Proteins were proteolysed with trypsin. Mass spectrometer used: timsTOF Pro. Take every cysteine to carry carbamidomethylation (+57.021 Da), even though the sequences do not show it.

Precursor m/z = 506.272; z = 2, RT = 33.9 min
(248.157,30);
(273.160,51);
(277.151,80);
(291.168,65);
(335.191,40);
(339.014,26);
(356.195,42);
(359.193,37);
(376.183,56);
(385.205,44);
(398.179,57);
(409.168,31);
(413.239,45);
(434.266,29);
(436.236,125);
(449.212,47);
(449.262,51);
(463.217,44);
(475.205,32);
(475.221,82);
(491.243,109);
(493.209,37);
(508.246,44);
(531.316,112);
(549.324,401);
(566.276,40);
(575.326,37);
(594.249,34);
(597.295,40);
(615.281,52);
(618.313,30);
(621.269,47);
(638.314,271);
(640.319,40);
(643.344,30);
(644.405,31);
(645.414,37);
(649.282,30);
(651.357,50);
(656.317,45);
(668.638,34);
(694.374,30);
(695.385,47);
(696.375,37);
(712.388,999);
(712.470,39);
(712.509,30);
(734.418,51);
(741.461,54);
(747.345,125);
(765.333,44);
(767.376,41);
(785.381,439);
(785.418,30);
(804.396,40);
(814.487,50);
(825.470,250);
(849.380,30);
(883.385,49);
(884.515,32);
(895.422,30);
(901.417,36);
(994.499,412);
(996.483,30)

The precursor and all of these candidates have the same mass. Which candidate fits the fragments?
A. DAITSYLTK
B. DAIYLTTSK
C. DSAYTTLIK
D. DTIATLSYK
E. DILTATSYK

B, namely DAIYLTTSK. The b and y ions that match come to 4 for A, 7 for B, 0 for C, 0 for D and 0 for E.

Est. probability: 0.99
Ions assigned:
335.191 → y3
413.239 → y7++
436.236 → y4
463.217 → b4
531.316 → y5-H2O
549.324 → y5
694.374 → y6-H2O
712.388 → y6
825.470 → y7